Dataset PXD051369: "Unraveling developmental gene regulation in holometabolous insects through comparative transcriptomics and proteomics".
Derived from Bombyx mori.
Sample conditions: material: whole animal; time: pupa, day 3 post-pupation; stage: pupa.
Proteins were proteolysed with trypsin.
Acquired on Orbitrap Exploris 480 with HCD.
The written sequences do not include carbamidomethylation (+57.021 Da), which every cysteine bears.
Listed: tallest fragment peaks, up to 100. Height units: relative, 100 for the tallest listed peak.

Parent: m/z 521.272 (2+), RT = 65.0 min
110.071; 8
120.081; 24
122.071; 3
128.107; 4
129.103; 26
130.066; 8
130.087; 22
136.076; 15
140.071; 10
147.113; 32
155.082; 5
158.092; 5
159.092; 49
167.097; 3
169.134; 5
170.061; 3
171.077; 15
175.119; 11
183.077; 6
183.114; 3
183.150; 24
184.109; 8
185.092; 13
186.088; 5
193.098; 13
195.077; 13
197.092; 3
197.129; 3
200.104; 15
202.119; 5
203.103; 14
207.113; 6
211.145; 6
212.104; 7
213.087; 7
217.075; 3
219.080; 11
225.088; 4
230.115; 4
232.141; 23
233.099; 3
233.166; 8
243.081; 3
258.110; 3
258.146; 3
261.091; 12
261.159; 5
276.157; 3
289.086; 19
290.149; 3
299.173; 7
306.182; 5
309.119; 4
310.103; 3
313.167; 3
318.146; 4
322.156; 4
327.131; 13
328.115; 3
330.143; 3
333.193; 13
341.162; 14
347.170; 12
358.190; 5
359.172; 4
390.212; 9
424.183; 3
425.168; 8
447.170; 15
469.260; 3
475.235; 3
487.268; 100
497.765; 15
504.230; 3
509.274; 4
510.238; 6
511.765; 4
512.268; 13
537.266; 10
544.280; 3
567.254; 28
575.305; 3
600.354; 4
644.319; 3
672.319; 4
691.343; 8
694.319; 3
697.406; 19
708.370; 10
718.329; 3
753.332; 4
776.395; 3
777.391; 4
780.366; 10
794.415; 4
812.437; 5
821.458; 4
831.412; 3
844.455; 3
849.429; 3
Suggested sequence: QTDPIPGWK - 99%
Modifications: none
Elemental formula: C48H72N12O14
Theoretical neutral mass: 1040.5291 Da
Cleavages seen: 7 of 8
Protein: Thioredoxin domain-containing protein (A0A8R2C4S1)
Protein positions: 137-145
Protein's organism: Bombyx mori
Precursor neutral mass: 1040.529 Da
Fragment ions: 147.113 [y1], 333.193 [y2], 390.212 [y3], 487.268 [y4], 600.354 [y5], 697.406 [y6], 812.437 [y7], 230.115 [b2], 129.103 [y1-H2O], 130.087 [y1-NH3], 469.260 [y4-H2O], 794.415 [y7-H2O], 212.104 [b2-H2O], 213.087 [b2-NH3], 327.131 [b3-H2O], 328.115 [b3-NH3], 424.183 [b4-H2O], 425.168 [b4-NH3], 537.266 [b5-H2O], 691.343 [b7-H2O], 202.119 [a2], 512.268 [precursor-H2O^2], 341.162 [int(PGW)], 159.092 [imm. W]